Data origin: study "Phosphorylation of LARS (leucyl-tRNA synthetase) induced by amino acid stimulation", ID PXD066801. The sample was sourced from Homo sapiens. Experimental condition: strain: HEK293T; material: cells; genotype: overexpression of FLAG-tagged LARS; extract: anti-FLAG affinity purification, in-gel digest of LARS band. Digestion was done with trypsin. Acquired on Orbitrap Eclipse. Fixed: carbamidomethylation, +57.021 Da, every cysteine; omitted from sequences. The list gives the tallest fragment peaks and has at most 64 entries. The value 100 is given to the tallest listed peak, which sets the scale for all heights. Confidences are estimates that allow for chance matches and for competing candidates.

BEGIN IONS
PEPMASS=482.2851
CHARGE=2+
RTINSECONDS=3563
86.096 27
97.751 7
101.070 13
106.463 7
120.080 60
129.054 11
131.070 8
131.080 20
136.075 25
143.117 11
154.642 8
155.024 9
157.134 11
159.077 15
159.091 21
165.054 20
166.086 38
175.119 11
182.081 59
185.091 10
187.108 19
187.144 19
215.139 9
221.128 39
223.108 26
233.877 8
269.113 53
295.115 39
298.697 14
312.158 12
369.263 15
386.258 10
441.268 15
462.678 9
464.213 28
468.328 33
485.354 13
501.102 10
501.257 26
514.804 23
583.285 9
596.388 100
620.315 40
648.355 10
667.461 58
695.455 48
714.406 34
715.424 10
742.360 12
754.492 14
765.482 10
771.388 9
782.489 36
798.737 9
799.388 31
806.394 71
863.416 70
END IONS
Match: RVLVQVSY
Estimated probability: 98%
Other candidates: none
Calculated monoisotopic mass: 962.5549 Da
Precursor error: +0.8 ppm
Matched intensity: 36%
Backbone bonds with an ion: 5 of 7
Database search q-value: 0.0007
Precursor neutral mass: 962.556 Da
Peptide ends: one end was not made by the enzyme
Stretches of unproven order: R1-L3
Fragment annotation: 596.388 -> b5, 182.081 -> y1, 667.461 -> a6, 269.113 -> y2, 695.455 -> b6, 782.489 -> b7, 468.328 -> b4, 86.096 -> imm(L/I), 136.075 -> imm(Y), 369.263 -> b3, 754.492 -> a7, 298.697 -> b5(2+), 101.070 -> imm(Q)